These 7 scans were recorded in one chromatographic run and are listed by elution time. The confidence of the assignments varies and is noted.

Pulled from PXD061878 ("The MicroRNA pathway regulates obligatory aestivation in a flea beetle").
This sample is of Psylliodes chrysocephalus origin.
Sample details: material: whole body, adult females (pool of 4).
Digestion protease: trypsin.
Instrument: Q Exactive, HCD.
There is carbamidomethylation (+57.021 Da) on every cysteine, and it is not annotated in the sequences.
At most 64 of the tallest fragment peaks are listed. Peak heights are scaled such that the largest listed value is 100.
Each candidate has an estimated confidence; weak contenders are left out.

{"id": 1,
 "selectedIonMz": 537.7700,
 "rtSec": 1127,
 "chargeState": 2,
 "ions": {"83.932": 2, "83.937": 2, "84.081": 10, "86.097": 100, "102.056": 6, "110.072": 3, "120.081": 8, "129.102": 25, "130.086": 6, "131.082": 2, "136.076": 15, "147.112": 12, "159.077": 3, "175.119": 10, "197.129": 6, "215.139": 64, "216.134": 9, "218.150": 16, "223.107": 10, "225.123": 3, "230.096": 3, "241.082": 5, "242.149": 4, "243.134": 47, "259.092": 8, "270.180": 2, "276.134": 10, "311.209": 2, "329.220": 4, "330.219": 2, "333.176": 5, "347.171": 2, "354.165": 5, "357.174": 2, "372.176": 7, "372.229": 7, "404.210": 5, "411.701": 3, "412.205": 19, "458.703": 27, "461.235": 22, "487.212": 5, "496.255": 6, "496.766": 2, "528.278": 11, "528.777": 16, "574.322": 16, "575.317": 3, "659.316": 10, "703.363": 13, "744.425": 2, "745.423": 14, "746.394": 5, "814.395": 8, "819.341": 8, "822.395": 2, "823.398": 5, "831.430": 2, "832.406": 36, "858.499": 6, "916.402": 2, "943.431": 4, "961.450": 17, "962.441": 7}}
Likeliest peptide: IEEELGADAK (0.99)
Mods: none; Taxon: Psylliodes chrysocephalus
Peaks accounted for: 86.10 = immonium L/I | 215.14 = a2 | 243.13 = b2 | 832.41 = y8 | 129.10 = y1-H2O | 461.24 = y5 | 961.45 = y9 | 574.32 = y6 | 218.15 = y2 | 703.36 = y7 | 147.11 = y1 | 84.08 = immonium K-NH3 | 259.09 = internal EE | 814.40 = y8-H2O | 372.18 = b3 | 130.09 = y1-NH3 | 102.06 = immonium E | 333.18 = y3 | 404.21 = y4 | 354.17 = b3-H2O | 241.08 = internal EE-H2O | 943.43 = y9-H2O | 242.15 = internal LGA | 225.12 = b2-H2O | 357.17 = internal LGAD

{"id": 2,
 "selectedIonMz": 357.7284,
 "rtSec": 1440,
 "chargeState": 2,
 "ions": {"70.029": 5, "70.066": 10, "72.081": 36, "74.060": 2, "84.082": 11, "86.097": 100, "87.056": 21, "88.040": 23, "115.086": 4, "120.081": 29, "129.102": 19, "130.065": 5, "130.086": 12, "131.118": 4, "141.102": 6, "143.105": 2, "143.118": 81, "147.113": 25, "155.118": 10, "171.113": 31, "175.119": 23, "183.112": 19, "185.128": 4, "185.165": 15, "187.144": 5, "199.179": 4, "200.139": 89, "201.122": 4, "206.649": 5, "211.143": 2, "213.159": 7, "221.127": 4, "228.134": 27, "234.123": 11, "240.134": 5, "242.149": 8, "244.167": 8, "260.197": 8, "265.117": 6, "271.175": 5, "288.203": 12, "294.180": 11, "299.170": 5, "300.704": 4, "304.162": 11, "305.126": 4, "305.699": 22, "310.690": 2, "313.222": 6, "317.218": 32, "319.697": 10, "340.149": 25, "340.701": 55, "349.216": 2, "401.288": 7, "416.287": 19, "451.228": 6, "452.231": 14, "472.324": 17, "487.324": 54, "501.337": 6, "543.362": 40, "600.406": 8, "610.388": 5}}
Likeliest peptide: NLAVGLK (0.99)
Mods: none; Taxon: Psylliodes chrysocephalus
Peaks accounted for: 86.10 = immonium L/I | 200.14 = a2 | 143.12 = internal AV-CO | 487.32 = y5 | 72.08 = immonium V | 317.22 = y3 | 171.11 = internal AV | 228.13 = b2 | 147.11 = y1 | 87.06 = a1 | 416.29 = y4 | 129.10 = y1-H2O | 130.09 = y1-NH3 | 84.08 = immonium K-NH3 | 244.17 = y5 2+ | 600.41 = y6 | 260.20 = y2 | 299.17 = b3 | 271.18 = a3 | 185.13 = internal LA | 300.70 = y6 2+ | 349.22 = parent-NH3 2+

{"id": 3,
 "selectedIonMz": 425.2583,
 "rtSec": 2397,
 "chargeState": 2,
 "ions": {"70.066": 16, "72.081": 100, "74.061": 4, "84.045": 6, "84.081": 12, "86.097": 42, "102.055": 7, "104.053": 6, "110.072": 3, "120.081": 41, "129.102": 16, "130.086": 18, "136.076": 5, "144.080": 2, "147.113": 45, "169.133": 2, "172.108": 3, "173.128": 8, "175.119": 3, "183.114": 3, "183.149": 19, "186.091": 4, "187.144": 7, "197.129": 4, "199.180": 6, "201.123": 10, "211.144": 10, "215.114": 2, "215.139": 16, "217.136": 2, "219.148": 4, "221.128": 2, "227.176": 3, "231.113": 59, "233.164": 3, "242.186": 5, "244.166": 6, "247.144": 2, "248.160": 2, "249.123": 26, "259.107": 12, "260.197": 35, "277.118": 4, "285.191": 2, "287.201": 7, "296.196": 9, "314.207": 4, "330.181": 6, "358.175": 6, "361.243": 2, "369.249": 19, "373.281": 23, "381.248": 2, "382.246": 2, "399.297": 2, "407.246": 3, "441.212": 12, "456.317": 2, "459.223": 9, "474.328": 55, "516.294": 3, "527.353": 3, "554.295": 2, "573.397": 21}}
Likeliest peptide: EFVTLIK (0.80); else EFVTILK (0.20)
Peaks accounted for for the leading candidate: 72.08 = immonium V | 474.33 = y4 | 147.11 = y1 | 86.10 = immonium L/I | 120.08 = immonium F | 260.20 = y2 | 249.12 = a2 | 373.28 = y3 | 573.40 = y5 | 130.09 = y1-NH3 | 215.14 = internal TL | 129.10 = y1-H2O | 84.08 = immonium K-NH3 | 259.11 = b2-H2O | 201.12 = internal VT | 459.22 = b4-H2O | 296.20 = internal VTL-H2O | 173.13 = internal VT-CO | 102.06 = a1 | 187.14 = internal TL-CO | 287.20 = y5 2+ | 358.18 = b3-H2O | 199.18 = internal LI-CO | 84.05 = immonium E-H2O | 242.19 = y2-H2O | 277.12 = b2 | 74.06 = immonium T | 197.13 = internal TL-H2O | 219.15 = internal FV-CO | 314.21 = internal VTL | 183.11 = internal VT-H2O | 227.18 = internal LI | 247.14 = internal FV | 456.32 = y4-H2O

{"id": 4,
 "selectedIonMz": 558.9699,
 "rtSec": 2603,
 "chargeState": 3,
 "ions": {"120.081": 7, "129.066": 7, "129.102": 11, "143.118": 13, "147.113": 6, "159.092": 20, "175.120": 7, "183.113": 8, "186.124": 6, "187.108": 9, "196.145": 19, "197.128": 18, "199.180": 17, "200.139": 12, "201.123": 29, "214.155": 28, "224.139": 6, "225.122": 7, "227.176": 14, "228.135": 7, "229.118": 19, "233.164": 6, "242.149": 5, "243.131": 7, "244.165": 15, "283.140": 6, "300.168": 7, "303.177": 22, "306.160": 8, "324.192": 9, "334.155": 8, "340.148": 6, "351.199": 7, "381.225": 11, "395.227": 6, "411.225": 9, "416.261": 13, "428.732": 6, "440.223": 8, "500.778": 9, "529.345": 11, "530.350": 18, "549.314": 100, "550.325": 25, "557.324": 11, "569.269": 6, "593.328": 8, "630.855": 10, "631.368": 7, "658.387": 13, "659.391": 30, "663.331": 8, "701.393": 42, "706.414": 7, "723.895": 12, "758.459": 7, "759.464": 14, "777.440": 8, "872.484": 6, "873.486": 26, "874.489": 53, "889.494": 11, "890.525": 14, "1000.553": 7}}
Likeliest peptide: VEWFLNGKPLAASSR (0.90)
Mods: none; Taxon: Psylliodes chrysocephalus
Peaks accounted for: 701.39 = y7 | 201.12 = a2 | 159.09 = immonium W | 229.12 = b2 | 723.90 = y13 2+ | 557.32 = y11 2+ | 630.86 = y12 2+ | 500.78 = y10 2+ | 120.08 = immonium F | 300.17 = internal NGK | 175.12 = y1 | 1000.55 = y10 | 351.20 = y7 2+

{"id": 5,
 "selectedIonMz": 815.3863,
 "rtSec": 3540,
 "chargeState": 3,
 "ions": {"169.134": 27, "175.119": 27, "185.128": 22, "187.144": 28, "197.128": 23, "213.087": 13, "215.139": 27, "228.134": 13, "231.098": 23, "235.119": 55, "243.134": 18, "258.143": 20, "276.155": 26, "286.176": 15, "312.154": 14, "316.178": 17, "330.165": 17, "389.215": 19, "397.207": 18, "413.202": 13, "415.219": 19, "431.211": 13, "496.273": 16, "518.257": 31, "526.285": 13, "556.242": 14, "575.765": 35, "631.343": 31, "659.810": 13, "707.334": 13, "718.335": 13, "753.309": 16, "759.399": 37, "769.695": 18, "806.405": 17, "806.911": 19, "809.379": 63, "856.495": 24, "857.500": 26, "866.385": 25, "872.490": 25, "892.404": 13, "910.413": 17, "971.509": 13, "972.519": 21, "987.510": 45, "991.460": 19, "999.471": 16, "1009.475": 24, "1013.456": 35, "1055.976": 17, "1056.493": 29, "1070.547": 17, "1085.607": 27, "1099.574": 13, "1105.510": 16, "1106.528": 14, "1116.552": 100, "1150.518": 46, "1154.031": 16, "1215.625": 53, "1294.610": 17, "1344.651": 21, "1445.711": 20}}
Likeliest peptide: HPVLSTCDVWVHFLTCTDEK (0.99)
Mods: only the fixed ones; Taxon: Psylliodes chrysocephalus
Peaks accounted for: 809.38 = parent-H2O 3+ | 235.12 = b2 | 1150.52 = y9 | 575.77 = y9 2+ | 1013.46 = y8 | 276.16 = y2 | 866.39 = y7 | 1009.48 = b9 | 258.14 = y2-H2O | 991.46 = b9-H2O | 769.70 = y19 3+ | 1294.61 = b11 | 910.41 = b8 | 1055.98 = y17 2+ | 316.18 = b3-H2O | 1154.03 = y19 2+ | 1105.51 = y18 2+ | 753.31 = y6 | 707.33 = b12-H2O 2+ | 718.34 = y11 2+ | 892.40 = b8-H2O

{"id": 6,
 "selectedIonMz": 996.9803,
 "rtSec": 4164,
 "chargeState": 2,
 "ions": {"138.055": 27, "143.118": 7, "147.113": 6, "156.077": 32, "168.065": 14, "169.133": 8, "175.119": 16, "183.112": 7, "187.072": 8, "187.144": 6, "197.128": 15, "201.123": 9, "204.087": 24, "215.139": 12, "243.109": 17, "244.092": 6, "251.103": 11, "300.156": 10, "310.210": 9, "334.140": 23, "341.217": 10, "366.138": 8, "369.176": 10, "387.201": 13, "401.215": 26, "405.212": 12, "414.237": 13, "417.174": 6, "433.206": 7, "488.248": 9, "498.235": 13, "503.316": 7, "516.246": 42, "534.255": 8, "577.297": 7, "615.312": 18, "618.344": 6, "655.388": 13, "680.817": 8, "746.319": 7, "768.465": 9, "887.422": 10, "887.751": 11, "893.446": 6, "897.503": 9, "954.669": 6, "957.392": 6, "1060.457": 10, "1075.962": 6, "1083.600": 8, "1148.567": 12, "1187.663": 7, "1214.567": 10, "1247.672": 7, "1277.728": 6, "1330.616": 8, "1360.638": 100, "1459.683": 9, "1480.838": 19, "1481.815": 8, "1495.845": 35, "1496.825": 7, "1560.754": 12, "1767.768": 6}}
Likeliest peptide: EGFVTVPDTNWEDVGSLK (0.99)
Mods: none; Taxon: Psylliodes chrysocephalus
Peaks accounted for: 1360.64 = y12 | 516.25 = b5-H2O | 334.14 = b3 | 615.31 = b6-H2O | 1560.75 = y14 | 405.21 = a4 | 1148.57 = y10 | 1459.68 = y13 | 680.82 = y12 2+ | 187.07 = b2 | 534.26 = b5 | 433.21 = b4 | 503.32 = y5 | 618.34 = y6 | 147.11 = y1

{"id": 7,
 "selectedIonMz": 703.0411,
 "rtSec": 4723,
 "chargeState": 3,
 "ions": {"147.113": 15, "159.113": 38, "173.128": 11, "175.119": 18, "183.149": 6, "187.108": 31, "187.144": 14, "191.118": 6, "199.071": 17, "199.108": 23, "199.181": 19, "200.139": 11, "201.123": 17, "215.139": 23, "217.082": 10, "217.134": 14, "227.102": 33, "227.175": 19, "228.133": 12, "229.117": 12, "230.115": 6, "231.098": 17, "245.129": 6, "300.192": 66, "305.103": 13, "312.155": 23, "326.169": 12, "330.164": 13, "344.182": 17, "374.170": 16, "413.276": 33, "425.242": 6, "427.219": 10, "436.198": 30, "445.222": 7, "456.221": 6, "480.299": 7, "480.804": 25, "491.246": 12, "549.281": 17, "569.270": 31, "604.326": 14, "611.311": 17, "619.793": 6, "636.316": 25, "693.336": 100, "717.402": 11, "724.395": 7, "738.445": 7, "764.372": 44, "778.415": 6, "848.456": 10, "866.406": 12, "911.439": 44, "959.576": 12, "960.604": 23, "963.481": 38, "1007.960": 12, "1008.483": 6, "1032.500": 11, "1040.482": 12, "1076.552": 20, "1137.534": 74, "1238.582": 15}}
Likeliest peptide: SVLLITEITPEFAGSITCR (0.99)
Mods: only the fixed ones; Taxon: Psylliodes chrysocephalus
Peaks accounted for: 693.34 = y6 | 1137.53 = y10 | 300.19 = b3 | 911.44 = y8 | 764.37 = y7 | 159.11 = a2 | 227.10 = internal PE | 413.28 = b4 | 569.27 = y10 2+ | 187.11 = b2 | 436.20 = y3 | 636.32 = y5 | 215.14 = internal IT | 199.11 = internal TP | 199.18 = internal LL-CO | 227.18 = internal LL | 175.12 = y1 | 549.28 = y4 | 344.18 = internal ITE | 231.10 = internal TE | 201.12 = internal SI | 374.17 = internal PEF | 1238.58 = y11 | 187.14 = internal IT-CO | 326.17 = internal ITE-H2O | 1040.48 = y9 | 173.13 = internal SI-CO | 738.45 = b7-H2O | 456.22 = y8 2+ | 619.79 = y11 2+